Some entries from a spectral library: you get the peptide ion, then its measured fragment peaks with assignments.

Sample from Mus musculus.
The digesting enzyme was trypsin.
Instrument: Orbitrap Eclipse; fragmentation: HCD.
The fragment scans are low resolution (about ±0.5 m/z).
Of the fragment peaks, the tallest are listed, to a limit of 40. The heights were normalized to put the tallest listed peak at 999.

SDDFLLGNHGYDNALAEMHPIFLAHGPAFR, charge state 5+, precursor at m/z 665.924
```
187.08;123
203.10;181 [b2]
235.14;104
272.09;113
300.14;108 [b3-H2O]
318.09;270 [b3]
342.75;152 [y6++]
490.26;99 [y4]
516.79;999
547.43;246 [y5]
564.68;163
565.48;91
578.45;94 [b5]
603.34;112 [y16+++]
613.57;259 [y11++]
655.45;92
659.75;647
681.82;115
684.48;176 [y6]
687.92;756
688.59;145
716.35;695
751.38;98
753.13;470
755.71;295 [y7]
770.53;108
776.76;111 [y21+++]
781.88;342
807.28;96
812.22;237 [y14++]
822.11;146
847.46;264 [y15++]
848.06;172
864.73;149
879.55;248 [y24+++]
917.02;150 [b17++ or y25+++]
922.34;166
935.59;116
954.58;96
1032.71;846
```
Confidence: 0.99